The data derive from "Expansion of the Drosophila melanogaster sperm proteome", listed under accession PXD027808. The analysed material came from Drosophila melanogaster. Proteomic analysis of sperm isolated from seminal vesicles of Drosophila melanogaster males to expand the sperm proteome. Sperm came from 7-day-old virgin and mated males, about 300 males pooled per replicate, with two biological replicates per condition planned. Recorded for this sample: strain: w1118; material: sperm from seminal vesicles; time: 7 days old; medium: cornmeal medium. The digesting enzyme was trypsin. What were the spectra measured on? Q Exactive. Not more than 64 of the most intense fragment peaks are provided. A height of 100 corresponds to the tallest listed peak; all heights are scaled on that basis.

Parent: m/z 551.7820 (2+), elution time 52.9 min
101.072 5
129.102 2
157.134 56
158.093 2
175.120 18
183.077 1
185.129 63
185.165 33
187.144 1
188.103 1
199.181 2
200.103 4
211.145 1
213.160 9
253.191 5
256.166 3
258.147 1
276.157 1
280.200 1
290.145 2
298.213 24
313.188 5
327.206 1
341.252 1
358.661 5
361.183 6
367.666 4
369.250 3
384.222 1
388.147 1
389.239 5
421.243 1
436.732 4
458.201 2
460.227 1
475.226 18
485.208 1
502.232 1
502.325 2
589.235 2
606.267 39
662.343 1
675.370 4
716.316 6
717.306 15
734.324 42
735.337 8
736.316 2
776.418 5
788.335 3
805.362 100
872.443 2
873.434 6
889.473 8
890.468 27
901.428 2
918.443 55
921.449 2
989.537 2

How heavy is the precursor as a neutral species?
That works out to 1101.549 Da: (m/z − 1.00728) × 2.

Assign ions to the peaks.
{"805.362": "y7", "185.129": "b2", "157.134": "a2", "918.443": "y8", "734.324": "y6", "606.267": "y5", "298.213": "b3", "175.120": "y1", "475.226": "y4", "716.316": "y6-H2O", "361.183": "y3", "358.661": "y6-H2O(2+)", "101.072": "immonium Q", "313.188": "internal LAQ", "200.103": "internal AQ", "367.666": "y6(2+)", "369.250": "b4", "788.335": "y7-NH3", "589.235": "y5-NH3", "458.201": "y4-NH3", "901.428": "y8-NH3", "290.145": "y2", "158.093": "y1-NH3", "280.200": "b3-H2O", "341.252": "a4"}

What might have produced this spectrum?
1. ALLAQMNADR (prob. 90%)

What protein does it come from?
Male fertility factor kl5 (kl-5, Q5LJN5), residues 1625 to 1634.

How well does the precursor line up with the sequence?
The theoretical m/z is 551.7873, which gives an error of -9.6 ppm.

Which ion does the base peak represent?
m/z 805.362 is assigned as y7, that is, the last 7 residues (AQMNADR), charge 1+.

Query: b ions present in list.
b2, b3 and b4.